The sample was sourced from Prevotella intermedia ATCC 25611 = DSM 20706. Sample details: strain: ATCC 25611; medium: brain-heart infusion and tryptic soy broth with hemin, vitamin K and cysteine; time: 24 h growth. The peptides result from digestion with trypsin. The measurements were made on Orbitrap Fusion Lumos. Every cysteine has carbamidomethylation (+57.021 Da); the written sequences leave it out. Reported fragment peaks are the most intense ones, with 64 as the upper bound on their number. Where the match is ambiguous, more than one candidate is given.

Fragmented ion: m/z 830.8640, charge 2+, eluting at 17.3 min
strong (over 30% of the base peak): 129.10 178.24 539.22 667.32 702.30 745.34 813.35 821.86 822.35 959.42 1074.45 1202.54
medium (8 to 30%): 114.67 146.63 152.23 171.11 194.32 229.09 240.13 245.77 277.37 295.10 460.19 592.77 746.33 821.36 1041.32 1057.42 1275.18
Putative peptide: GNGTEKDEYKGSM[+31.9898]GR (prob. 85%)
Modifications: dioxidation on M13
Formula: C65H105N21O28S
Calculated monoisotopic mass: 1659.7159 Da
Bond coverage: 7 of 14
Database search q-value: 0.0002
Neutral mass: 1659.713 Da
Order not shown by the fragments: G1-N2, T4-E5, E8-Y9, G11-R15
Fragment matches:
539.22,y5
667.32,y6
959.42,y8
1074.45,y9
1202.54,y10
745.34,y13++
229.09,b3
702.30,b7
1057.42,y9-NH3
592.77,y10-H2O++
821.86,parent-H2O++
822.35,parent-NH3++